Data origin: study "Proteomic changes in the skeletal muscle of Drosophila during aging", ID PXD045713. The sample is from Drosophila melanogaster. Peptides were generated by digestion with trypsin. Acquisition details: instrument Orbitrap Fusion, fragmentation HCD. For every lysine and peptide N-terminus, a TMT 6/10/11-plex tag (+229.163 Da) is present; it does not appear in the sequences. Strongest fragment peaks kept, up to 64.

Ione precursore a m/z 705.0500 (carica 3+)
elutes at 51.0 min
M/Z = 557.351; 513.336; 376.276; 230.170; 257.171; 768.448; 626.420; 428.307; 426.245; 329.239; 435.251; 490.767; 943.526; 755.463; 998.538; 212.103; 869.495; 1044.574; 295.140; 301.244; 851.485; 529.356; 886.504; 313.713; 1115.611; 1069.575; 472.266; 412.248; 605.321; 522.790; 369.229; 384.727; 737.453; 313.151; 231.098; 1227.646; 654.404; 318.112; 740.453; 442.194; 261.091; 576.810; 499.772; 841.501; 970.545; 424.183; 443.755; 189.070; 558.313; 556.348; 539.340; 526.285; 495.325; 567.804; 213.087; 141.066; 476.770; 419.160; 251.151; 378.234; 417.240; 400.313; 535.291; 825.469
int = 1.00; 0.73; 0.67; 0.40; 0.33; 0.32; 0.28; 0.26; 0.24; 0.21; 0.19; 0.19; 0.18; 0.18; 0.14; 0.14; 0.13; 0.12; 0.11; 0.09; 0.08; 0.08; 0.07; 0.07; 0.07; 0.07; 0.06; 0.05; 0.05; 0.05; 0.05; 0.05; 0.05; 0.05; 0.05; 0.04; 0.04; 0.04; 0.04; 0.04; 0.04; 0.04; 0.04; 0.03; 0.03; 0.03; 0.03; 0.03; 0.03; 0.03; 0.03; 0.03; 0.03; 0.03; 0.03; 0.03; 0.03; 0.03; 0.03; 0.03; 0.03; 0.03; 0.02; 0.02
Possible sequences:
  VVEPNTEATGMELHK (firm, 99%)
Monoisotopic mass: 2112.1291 Da | Explained intensity: 86% | Cleavages seen: 14 of 14 | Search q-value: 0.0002 | Measured neutral mass: 2112.128 Da
Identified fragments: 557.351: b3+ | 513.336: y2+ | 376.276: y1+ | 230.170: whole tag | 257.171: y2++ | 768.448: b5+ | 626.420: y3+ | 428.307: b2+ | 329.239: b1+ | 943.526: y6+ | 755.463: y4+ | 998.538: b7+ | 212.103: int PN | 869.495: b6+ | 1044.574: y7+ | 295.140: int PNT-H2O | 301.244: a1+ | 851.485: b6-H2O+ | 529.356: a3+ | 886.504: y5+ | 313.713: y3++ | 1115.611: y8+ | 1069.575: b8+ | 472.266: y6++ | 522.790: y7++ | 369.229: y4-H2O++ | 737.453: y4-H2O+ | 313.151: int PNT | 231.098: int TE | 1227.646: b10+ | 654.404: b4+ | 318.112: int GME | 740.453: a5+ | 442.194: int EPNT | 261.091: int ME | 841.501: a6+ | 970.545: a7+ | 443.755: y5++ | 189.070: int GM | 558.313: y8++ | 539.340: b3-H2O+ | 495.325: y2-H2O+ | 213.087: int TE-H2O | 419.160: int TGME | 251.151: int LH | 378.234: y4++ | 400.313: a2+